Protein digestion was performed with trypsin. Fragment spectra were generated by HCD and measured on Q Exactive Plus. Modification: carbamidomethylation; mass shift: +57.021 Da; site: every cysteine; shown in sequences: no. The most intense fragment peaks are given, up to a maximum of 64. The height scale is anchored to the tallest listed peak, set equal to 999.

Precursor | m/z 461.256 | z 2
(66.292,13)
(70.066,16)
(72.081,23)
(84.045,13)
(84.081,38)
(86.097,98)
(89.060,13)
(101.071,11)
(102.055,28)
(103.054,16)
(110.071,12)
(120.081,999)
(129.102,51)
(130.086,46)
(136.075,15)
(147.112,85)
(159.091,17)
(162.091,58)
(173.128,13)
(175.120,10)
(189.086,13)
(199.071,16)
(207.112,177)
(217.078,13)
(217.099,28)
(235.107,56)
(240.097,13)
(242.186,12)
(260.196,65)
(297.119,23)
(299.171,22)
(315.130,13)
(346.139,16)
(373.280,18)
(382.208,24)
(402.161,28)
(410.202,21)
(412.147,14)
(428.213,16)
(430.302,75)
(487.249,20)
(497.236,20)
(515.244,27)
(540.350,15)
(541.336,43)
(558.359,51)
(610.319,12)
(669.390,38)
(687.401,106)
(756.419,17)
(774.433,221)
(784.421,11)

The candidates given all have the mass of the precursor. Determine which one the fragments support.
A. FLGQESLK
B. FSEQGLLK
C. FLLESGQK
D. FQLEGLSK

The answer is B. How many b and y ions match? 3 for A, 8 for B, 2 for C and 2 for D.

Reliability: 99%
Labelled peaks:
147.112  y1+
260.196  y2+
373.280  y3+
430.302  y4+
558.359  y5+
687.401  y6+
774.433  y7+
235.107  b2+
129.102  y1-H2O+
130.086  y1-NH3+
242.186  y2-H2O+
541.336  y5-NH3+
669.390  y6-H2O+
756.419  y7-H2O+
217.099  b2-H2O+
346.139  b3-H2O+
207.112  a2+
297.119  internal-EQG-H2O
299.171  internal-QGL
315.130  internal-EQG
402.161  internal-SEQG
428.213  internal-EQGL
84.045  immonium E-H2O
84.081  immonium K-NH3
86.097  immonium L/I
101.071  immonium Q
102.055  immonium E
120.081  immonium F